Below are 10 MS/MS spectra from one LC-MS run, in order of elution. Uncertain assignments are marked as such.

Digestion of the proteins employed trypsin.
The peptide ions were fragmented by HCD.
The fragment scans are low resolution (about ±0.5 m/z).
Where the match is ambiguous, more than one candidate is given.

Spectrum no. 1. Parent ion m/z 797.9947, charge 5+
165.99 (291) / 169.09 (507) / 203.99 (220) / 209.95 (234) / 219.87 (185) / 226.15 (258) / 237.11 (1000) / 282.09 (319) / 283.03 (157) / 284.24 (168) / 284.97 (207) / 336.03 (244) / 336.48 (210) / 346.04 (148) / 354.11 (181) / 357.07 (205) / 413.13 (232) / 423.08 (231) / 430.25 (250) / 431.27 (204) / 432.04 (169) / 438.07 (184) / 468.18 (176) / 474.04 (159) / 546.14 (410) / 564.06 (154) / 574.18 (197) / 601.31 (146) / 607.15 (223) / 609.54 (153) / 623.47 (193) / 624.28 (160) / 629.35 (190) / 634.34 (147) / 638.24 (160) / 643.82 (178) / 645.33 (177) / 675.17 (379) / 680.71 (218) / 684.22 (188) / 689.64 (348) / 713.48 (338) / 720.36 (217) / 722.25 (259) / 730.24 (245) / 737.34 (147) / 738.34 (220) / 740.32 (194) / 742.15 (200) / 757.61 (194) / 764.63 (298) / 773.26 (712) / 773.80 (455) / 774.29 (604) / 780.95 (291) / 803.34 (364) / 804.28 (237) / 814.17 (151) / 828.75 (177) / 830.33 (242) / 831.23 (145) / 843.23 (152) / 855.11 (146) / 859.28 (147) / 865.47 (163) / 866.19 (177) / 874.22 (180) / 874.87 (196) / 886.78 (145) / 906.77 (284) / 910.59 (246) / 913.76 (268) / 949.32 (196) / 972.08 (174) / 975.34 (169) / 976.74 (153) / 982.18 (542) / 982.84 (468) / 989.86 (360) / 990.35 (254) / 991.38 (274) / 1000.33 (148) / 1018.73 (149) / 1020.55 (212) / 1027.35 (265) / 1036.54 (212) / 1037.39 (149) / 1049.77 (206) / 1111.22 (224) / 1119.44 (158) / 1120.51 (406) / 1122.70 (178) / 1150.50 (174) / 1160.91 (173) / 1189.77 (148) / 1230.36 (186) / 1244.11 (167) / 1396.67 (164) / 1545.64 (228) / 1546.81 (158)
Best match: VHVSE[Carbamidomethyl]EGAEPEAMLEVLGPKPALPAGTEDTAKEDAANR [very weak]; alternatively VHVSEEGAEPEAM[Carbamidomethyl]LEVLGPKPALPAGTEDTAKEDAANR [very weak]; alternatively VHVSEE[Carbamidomethyl]GAEPEAMLEVLGPKPALPAGTEDTAKEDAANR [very weak]; alternatively VHVSEEGAEPEAMLE[Carbamidomethyl]VLGPKPALPAGTEDTAKEDAANR [very weak]
Observed mass: 3984.937 Da
Ion assignments, taking the likeliest candidate:
b3(2+): 169.09
b2: 237.11
b3: 336.03
y4-H2O: 413.13
b4: 423.08
y5: 546.14
y6: 675.17
y13(2+): 689.64
b6: 738.34
y15(2+): 773.26
y7: 803.34
y7 isotope: 804.28
y17(2+): 865.47
b8: 866.19
y8: 874.22
y9: 975.34
y23(2+): 1160.91
y15: 1545.64
y15 isotope: 1546.81

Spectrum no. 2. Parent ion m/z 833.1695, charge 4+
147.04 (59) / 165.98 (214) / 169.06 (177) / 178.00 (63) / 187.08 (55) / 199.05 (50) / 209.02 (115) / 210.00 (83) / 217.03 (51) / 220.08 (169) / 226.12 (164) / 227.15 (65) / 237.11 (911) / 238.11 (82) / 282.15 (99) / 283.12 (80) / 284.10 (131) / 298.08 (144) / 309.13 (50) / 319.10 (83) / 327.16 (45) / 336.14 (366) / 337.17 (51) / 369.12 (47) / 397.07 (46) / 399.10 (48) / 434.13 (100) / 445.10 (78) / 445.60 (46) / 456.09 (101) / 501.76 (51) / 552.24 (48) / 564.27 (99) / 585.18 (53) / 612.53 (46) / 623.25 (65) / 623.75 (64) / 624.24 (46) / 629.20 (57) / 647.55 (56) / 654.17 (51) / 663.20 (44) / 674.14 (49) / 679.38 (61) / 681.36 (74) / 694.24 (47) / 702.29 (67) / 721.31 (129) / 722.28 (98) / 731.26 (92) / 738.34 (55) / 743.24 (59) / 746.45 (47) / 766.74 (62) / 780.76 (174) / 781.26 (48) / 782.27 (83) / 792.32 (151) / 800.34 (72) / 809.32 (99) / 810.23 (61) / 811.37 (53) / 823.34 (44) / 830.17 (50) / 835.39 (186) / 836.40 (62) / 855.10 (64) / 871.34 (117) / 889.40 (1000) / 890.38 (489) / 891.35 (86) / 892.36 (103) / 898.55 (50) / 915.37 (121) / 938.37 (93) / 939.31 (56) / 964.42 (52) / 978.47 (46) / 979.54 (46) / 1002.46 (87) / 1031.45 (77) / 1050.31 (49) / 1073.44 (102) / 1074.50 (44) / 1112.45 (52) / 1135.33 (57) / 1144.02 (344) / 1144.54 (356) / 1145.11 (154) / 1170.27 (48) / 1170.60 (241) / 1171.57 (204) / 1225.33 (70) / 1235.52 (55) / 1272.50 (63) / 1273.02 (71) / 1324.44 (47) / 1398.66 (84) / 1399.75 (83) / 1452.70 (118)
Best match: VHVSEEGAEPEAM[Carbamidomethyl]LEVLGPKPALPAGTEDTAK [weak]; alternatively VHVSEEGAEPEAMLE[Carbamidomethyl]VLGPKPALPAGTEDTAK [very weak]
Observed mass: 3328.649 Da
Ion assignments, taking the likeliest candidate:
y1: 147.04
b3(2+): 169.06
a2: 209.02
b2-NH3: 220.08
b2: 237.11
y5(2+): 282.15
y3: 319.10
b3: 336.14
y4: 434.13
y10(2+): 501.76
b5: 552.24
b6: 681.36
y7: 721.31
b7: 738.34
y8: 792.32
b8: 809.32
b8 isotope: 810.23
y9-H2O: 871.34
y9: 889.40
y9 isotope: 890.38
b9: 938.37
b9 isotope: 939.31
y10: 1002.46
y11: 1073.44
y12: 1170.60
y12 isotope: 1171.57
b12: 1235.52
y15: 1452.70

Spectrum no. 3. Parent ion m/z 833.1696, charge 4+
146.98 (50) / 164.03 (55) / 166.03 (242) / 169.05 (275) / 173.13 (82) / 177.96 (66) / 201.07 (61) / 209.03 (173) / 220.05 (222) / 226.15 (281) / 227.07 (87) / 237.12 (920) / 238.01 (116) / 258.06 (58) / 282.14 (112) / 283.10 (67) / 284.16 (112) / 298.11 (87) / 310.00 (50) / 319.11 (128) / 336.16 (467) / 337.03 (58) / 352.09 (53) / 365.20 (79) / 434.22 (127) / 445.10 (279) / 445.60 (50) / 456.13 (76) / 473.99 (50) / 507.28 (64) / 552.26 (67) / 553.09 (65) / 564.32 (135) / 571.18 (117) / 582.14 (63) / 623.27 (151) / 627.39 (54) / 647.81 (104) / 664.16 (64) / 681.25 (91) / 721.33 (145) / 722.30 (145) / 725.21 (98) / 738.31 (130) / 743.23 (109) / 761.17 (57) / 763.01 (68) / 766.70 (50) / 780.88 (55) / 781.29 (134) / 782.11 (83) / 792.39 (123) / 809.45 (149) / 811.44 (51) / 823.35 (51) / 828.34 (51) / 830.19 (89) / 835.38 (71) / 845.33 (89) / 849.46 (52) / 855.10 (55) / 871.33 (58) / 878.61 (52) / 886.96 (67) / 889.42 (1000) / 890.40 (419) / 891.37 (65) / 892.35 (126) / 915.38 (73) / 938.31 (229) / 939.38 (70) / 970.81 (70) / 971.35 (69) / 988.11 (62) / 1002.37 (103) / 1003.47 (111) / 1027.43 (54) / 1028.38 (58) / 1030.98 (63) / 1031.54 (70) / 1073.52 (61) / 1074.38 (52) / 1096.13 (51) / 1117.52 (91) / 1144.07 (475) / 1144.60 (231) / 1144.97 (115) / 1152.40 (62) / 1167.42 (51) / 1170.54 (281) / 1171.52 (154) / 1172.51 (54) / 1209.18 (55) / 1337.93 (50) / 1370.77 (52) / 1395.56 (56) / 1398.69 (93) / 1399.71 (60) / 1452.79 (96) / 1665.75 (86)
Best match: VHVSEEGAEPEAM[Carbamidomethyl]LEVLGPKPALPAGTEDTAK [weak]; alternatively VHVSEEGAEPE[Carbamidomethyl]AMLEVLGPKPALPAGTEDTAK [very weak]; alternatively VHVSEEGAEPEAMLE[Carbamidomethyl]VLGPKPALPAGTEDTAK [very weak]
Observed mass: 3328.649 Da
Ion assignments, taking the likeliest candidate:
y1: 146.98
b3(2+): 169.05
y2-NH3: 201.07
a2: 209.03
b2: 237.12
y5(2+): 282.14
y3: 319.11
b3: 336.16
y4: 434.22
y9(2+): 445.10
b5: 552.26
b6: 681.25
y7: 721.33
b7: 738.31
y8: 792.39
b8: 809.45
y9-H2O: 871.33
y9: 889.42
y9 isotope: 890.40
b9: 938.31
y10: 1002.37
y11: 1073.52
y11 isotope: 1074.38
y12: 1170.54
y12 isotope: 1171.52
y15: 1452.79
b15: 1665.75

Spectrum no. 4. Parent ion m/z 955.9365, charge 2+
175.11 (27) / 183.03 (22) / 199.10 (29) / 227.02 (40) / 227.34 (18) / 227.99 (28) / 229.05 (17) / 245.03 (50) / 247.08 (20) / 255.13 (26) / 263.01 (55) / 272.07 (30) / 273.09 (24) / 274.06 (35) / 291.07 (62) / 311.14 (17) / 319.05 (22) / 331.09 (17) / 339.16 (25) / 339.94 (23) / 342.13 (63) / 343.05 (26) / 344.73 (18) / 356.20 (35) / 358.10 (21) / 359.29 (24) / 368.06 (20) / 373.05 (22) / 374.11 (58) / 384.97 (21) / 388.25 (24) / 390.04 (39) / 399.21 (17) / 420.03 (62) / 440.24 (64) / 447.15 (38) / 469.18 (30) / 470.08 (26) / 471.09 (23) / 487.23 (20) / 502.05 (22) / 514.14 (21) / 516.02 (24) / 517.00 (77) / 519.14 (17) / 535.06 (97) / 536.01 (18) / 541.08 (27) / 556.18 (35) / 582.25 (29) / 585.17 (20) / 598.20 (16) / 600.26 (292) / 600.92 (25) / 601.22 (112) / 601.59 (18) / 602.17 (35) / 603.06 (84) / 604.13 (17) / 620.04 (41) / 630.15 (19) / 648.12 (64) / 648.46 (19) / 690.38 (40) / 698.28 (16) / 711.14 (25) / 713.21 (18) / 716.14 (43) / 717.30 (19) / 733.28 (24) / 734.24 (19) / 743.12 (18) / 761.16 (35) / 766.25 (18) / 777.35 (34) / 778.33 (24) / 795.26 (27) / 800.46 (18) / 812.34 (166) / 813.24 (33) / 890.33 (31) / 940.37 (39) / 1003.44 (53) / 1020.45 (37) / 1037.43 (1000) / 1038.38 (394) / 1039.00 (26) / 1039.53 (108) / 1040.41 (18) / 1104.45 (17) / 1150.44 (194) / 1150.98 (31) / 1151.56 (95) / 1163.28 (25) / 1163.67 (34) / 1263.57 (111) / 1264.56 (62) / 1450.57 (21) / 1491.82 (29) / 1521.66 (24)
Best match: unassigned
Observed mass: 1909.858 Da

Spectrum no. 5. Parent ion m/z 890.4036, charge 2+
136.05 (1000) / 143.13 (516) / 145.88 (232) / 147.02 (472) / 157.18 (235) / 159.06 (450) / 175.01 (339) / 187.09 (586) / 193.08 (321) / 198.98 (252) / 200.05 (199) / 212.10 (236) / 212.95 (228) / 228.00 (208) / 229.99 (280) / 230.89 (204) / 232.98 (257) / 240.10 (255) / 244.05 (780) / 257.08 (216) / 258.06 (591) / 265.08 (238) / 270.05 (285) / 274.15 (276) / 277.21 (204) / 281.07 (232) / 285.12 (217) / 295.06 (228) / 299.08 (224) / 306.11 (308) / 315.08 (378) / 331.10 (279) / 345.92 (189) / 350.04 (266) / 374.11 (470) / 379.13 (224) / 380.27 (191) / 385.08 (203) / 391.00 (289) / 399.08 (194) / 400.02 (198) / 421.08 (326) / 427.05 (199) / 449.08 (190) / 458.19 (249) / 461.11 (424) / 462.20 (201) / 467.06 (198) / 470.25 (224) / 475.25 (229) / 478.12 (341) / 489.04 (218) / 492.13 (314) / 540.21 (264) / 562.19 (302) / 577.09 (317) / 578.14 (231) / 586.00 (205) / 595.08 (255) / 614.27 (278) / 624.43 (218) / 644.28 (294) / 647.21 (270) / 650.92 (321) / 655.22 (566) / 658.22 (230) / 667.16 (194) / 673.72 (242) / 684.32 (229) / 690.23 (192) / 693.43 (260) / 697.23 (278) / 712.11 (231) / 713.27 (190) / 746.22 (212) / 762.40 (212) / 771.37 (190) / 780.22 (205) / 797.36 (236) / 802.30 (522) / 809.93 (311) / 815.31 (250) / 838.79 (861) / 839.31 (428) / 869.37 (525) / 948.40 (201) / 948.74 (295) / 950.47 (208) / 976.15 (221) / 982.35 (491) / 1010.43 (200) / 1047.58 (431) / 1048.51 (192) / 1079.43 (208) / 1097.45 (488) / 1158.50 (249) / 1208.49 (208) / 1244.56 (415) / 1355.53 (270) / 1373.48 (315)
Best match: DAGYEFDIC[Carbamidomethyl]FTSVQK [strong]
Explained intensity: 29% | Bonds covered: 11 of 14 | Observed mass: 1778.793 Da
Ion assignments:
imm Y: 136.05
y1: 147.02
a2: 159.06
b2: 187.09
b3: 244.05
y2-H2O: 257.08
y3: 374.11
a4: 379.13
y4: 461.11
y5: 562.19
a6: 655.22
b7-H2O: 780.22
y13(2+): 797.36
y7: 869.37
y8: 982.35
y9-H2O: 1079.43
y9: 1097.45
y10: 1244.56
y11-H2O: 1355.53
y11: 1373.48

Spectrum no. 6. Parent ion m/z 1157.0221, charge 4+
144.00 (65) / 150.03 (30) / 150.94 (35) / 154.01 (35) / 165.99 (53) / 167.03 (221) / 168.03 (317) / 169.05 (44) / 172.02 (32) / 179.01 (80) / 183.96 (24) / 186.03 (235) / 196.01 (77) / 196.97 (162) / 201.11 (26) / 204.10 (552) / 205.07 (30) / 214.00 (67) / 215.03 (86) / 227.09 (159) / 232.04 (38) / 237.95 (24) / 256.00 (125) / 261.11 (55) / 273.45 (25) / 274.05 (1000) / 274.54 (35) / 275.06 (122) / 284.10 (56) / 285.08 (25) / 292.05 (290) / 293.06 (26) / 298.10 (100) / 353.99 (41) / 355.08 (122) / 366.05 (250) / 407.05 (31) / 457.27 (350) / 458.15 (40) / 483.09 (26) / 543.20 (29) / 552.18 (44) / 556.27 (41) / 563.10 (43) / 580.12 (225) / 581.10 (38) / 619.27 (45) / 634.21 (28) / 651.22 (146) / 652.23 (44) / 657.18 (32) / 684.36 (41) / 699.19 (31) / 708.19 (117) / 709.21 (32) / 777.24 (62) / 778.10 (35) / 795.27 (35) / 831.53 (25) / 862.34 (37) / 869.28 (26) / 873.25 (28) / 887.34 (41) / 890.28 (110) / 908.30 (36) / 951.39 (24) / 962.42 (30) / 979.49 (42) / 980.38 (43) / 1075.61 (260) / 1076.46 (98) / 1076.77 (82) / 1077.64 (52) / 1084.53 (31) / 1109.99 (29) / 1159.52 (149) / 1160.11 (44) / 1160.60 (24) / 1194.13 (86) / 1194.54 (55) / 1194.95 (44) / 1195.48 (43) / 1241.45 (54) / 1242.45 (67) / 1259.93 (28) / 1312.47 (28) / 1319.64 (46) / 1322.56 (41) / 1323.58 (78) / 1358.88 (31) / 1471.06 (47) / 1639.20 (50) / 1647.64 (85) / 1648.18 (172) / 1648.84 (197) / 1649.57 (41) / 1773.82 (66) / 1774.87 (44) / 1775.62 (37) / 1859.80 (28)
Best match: none found
Observed mass: 4624.059 Da

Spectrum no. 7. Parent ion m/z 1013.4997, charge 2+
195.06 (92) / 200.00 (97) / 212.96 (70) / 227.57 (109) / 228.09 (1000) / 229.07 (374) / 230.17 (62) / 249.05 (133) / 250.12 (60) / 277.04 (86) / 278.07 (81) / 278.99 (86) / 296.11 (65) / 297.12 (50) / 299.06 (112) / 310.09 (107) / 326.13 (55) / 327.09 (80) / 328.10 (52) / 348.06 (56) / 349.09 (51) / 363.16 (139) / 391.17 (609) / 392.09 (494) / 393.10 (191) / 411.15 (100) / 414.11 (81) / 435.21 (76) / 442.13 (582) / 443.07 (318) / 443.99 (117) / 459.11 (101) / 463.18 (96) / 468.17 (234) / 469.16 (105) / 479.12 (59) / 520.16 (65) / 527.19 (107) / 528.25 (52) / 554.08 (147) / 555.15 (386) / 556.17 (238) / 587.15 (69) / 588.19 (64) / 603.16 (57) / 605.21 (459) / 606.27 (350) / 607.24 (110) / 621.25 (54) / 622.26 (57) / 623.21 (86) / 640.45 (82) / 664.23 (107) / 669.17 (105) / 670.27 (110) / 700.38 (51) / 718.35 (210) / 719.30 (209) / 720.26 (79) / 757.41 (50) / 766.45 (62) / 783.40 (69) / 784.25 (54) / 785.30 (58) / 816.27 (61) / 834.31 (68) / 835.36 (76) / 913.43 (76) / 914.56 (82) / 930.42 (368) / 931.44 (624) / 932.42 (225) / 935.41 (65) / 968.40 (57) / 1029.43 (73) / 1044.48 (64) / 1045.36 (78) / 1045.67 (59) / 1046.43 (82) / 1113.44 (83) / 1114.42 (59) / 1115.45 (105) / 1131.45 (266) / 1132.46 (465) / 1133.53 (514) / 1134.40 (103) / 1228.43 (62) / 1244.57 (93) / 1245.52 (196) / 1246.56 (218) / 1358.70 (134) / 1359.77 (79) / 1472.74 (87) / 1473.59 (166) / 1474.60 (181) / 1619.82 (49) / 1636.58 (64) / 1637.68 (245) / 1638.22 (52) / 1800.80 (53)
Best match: [Carbamyl]-ALYYDLISNPDIHGTYK [strong]
Explained intensity: 30% | Bonds covered: 13 of 16 | Observed mass: 2024.985 Da
Ion assignments:
a2: 200.00
b2: 228.09
y2: 310.09
a3: 363.16
b3: 391.17
y3: 411.15
y4: 468.17
b4: 554.08
y5-H2O: 587.15
y5: 605.21
b5: 669.17
y12-H2O(2+): 670.27
y6-H2O: 700.38
y6: 718.35
y7-NH3: 816.27
y8-NH3: 913.43
y8: 930.42
y9: 1044.48
y10-H2O: 1113.44
y10: 1131.45
y11: 1244.57
y13: 1472.74

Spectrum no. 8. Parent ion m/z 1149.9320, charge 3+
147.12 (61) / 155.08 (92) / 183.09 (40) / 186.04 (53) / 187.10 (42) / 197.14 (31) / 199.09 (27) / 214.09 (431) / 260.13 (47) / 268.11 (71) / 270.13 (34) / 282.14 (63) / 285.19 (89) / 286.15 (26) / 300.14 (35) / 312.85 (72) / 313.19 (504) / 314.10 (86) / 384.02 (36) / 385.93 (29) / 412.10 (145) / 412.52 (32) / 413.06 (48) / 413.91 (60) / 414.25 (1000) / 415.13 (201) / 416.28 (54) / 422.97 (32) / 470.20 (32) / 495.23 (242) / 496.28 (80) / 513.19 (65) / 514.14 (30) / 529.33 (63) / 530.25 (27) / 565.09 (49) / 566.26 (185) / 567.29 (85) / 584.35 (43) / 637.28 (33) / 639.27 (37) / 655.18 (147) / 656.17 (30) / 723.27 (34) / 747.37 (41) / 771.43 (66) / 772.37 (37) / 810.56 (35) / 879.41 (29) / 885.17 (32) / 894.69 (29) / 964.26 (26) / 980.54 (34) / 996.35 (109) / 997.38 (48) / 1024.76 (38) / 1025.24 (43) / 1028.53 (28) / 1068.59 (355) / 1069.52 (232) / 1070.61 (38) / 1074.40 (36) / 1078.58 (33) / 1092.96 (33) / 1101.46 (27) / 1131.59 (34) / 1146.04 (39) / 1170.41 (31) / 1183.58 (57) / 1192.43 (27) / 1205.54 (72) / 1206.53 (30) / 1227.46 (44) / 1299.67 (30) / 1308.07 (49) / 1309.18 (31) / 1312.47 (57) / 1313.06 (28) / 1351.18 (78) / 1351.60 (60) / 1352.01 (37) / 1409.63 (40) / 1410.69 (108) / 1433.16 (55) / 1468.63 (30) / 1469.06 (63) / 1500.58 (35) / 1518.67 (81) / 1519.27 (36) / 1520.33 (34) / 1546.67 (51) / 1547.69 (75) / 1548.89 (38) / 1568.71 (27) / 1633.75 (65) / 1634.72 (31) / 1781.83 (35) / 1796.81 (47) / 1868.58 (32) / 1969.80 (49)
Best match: [Carbamyl]-GIVVTAYSPLGSPDRPWAKPEDPSILEDPGIK [strong]
Explained intensity: 58% | Bonds covered: 15 of 31 | Observed mass: 3446.774 Da
Ion assignments:
y1: 147.12
a2: 186.04
b2: 214.09
y2: 260.13
a3: 285.19
y3-NH3: 300.14
b3: 313.19
b4: 412.10
y4: 414.25
y4 isotope: 415.13
b5-H2O: 495.23
b5-H2O isotope: 496.28
b5: 513.19
b5 isotope: 514.14
y5: 529.33
y5 isotope: 530.25
b6-H2O: 566.26
b6-H2O isotope: 567.29
b6: 584.35
b7: 747.37
y7: 771.43
y7 isotope: 772.37
y18(2+): 1024.76
y10: 1068.59
y10 isotope: 1069.52
y11: 1183.58
y25(2+): 1351.18
y13: 1409.63
y28(2+): 1518.67

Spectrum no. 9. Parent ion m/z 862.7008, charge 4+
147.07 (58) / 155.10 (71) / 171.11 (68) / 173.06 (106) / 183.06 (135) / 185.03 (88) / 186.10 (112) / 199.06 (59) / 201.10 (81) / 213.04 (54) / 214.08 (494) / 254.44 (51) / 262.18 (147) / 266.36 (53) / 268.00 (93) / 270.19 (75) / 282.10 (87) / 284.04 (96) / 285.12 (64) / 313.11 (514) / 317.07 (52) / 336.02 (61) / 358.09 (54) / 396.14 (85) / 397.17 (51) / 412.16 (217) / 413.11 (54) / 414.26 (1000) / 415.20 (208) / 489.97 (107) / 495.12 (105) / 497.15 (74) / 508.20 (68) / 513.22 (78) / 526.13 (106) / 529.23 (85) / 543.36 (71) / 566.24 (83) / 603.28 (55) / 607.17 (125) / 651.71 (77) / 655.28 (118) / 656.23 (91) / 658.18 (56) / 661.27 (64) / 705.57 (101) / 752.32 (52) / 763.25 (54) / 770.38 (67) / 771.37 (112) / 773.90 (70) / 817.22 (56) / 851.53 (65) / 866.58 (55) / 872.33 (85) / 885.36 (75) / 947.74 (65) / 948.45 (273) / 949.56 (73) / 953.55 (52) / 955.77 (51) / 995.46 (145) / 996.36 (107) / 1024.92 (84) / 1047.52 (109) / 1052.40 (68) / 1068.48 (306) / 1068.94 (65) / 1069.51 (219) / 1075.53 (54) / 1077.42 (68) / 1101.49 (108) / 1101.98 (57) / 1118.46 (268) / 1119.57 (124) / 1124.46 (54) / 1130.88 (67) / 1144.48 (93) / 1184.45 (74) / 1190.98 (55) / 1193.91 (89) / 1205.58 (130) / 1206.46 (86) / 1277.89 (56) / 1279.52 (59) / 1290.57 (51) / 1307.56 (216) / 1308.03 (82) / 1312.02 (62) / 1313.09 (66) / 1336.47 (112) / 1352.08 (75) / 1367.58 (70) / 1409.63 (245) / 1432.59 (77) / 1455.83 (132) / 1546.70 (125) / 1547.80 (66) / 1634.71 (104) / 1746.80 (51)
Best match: [Carbamyl]-GIVVTAYSPLGSPDRPWAKPEDPSILEDPGIK [strong]
Explained intensity: 42% | Bonds covered: 16 of 31 | Observed mass: 3446.774 Da
Ion assignments:
y1: 147.07
a2: 186.10
b2: 214.08
b3: 313.11
y3: 317.07
y4-H2O: 396.14
b4: 412.16
b4 isotope: 413.11
y4: 414.26
y4 isotope: 415.20
b5-H2O: 495.12
b5: 513.22
y5: 529.23
b6-H2O: 566.24
y6: 658.18
y13(2+): 705.57
y7: 771.37
y24(3+): 872.33
y9-H2O: 953.55
y18(2+): 1024.92
y10: 1068.48
b11: 1101.49
y24(2+): 1307.56
y13: 1409.63
y26(2+): 1432.59

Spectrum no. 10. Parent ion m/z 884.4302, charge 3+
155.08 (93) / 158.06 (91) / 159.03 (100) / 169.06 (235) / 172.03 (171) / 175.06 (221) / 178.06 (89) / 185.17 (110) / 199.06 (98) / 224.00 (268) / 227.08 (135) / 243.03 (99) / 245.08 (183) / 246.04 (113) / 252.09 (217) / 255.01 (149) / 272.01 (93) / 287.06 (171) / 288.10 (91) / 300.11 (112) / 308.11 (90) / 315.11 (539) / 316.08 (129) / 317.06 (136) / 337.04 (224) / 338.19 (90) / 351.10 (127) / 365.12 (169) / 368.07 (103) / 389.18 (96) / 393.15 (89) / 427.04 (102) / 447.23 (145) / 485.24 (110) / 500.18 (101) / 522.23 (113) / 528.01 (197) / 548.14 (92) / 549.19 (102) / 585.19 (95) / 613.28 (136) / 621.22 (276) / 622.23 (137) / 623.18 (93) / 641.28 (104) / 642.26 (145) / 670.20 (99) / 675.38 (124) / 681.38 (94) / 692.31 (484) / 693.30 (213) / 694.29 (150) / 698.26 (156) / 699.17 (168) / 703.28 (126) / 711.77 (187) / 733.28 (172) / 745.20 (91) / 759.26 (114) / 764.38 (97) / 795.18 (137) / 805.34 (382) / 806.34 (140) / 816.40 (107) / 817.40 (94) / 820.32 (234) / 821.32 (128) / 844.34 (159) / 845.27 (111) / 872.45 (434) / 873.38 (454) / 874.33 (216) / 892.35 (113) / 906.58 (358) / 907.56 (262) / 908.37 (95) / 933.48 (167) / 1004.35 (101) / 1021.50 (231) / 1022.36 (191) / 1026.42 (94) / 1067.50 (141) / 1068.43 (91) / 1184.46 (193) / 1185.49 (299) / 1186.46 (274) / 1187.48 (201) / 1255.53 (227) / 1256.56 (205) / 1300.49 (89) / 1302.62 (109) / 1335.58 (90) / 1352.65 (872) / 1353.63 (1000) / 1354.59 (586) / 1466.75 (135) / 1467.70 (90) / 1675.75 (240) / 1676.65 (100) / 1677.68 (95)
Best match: no confident match
Observed mass: 2650.269 Da